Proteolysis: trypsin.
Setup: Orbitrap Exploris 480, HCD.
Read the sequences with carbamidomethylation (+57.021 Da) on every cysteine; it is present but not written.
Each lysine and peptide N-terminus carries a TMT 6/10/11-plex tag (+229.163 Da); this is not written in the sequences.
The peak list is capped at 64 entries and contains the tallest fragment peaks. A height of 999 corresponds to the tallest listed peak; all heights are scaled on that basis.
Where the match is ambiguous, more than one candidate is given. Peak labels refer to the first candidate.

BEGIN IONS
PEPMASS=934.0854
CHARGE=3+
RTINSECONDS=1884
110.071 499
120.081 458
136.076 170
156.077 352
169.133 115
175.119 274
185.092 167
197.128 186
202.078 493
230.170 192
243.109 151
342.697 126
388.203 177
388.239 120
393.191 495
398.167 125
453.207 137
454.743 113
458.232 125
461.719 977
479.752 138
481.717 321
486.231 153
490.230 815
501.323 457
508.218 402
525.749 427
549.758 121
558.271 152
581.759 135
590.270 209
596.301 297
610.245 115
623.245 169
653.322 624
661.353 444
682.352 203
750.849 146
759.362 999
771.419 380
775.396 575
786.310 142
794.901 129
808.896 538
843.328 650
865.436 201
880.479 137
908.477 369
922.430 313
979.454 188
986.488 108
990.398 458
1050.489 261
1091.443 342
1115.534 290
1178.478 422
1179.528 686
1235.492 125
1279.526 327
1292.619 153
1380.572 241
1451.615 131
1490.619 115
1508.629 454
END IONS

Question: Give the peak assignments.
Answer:
- 175.119: y1
- 393.191: y3
- 508.218: y4
- 623.245: y5
- 786.310: y6
- 843.328: y7
- 990.398: y8
- 1091.443: y9
- 1178.478: y10
- 1279.526: y11
- 1380.572: y12
- 1451.615: y13
- 1508.629: y14
- 388.239: b2
- 501.323: b3
- 661.353: b4
- 775.396: b5
- 922.430: b6
- 979.454: b7
- 1050.489: b8
- 1179.528: b9
- 1292.619: b10
- 1490.619: y14-H2O
- 986.488: b8-CH4SO
- 1115.534: b9-CH4SO
- 120.081: imm(F)
- 136.076: imm(Y)
- 230.170: tag ion

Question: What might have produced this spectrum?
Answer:
* GTICNM[Oxidation]GAEIGATTSTFGYDDSMR	very strong, 99%